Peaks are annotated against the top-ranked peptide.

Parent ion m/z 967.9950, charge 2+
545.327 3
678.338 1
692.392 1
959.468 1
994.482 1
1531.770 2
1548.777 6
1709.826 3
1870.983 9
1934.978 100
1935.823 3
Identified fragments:
545.327: y5
692.392: y6
1548.777: y14
678.338: b6
1531.770: y14-NH3
959.468: prec-NH3++
1934.978: prec
Rank 1: LLC[+57.0215]PHGGLM[+15.9949]FTFPSLTK [0.90]
Mods: carbamidomethylation on C3 and oxidation on M9 | Theoretical neutral mass: 1933.9794 Da | Precursor mass error: -2.0 ppm | Taxon: Mus musculus

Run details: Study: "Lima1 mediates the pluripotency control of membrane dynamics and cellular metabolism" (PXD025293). Species sampled: Mus musculus. The sample: treatment: proximity-dependent biotinylation of Lima1 interactors; extract: anti-biotin antibody enrichment of biotinylated peptides. The proteins underwent trypsin digestion. Spectra were acquired on timsTOF Pro. Fragments with a clear isotope pattern were recalculated as singly charged ions.